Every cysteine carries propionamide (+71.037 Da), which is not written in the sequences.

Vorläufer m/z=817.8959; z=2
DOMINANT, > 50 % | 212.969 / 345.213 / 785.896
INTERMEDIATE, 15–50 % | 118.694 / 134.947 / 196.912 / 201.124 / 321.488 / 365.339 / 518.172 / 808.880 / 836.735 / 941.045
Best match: RLMETPANEM[Oxidation]TPTK (doubtful, 30%) / RLM[Oxidation]ETPANEMTPTK (doubtful, 30%)
Same sequence; the site is what is uncertain.
Peak assignments, taking the likeliest candidate: [(785.90, "precursor-CH4SO²⁺"), (345.21, "y3"), (808.88, "precursor-H2O²⁺")]

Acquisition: The sample under study is from Bos taurus. Experimental condition: strain: German Holstein; material: kidney cortex and medulla; medium: total mixed ration, 15% crude protein. Enzymatic digestion was performed using trypsin. Instrument = Q Exactive HF.